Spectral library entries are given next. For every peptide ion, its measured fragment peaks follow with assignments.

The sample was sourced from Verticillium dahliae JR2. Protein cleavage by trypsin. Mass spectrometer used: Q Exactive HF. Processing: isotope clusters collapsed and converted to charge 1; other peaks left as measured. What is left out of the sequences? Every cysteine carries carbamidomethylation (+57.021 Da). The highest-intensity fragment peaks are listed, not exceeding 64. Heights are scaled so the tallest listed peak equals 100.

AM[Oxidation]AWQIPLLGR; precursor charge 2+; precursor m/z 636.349
101.071	3	imm(Q)
110.332	2	?
120.081	2	?
127.087	4	?
130.187	2	?
138.055	75	?
152.969	2	?
155.082	11	b2-CH4SO
159.092	10	imm(W)
175.120	8	y1
183.150	2	IP-CO internal
191.085	3	a2
198.124	2	?
202.053	23	?
211.144	4	IP internal
219.080	59	b2
226.118	4	b3-CH4SO
232.141	12	y2
258.123	8	AW internal
290.117	39	b3
298.117	3	?
324.230	2	IPL internal
328.198	2	y3-NH3
345.226	3	y3
373.472	2	?
386.183	9	AWQ internal
405.161	2	M[Oxidation]AW internal
412.195	4	b4-CH4SO
448.201	12	a4
476.198	7	b4
538.336	8	y5-NH3
555.361	100	y5
604.252	4	b5
668.444	40	y6
778.494	3	?
779.476	13	y7-NH3
796.504	62	y7
982.585	47	y8
1053.621	69	y9
P(correct): 99%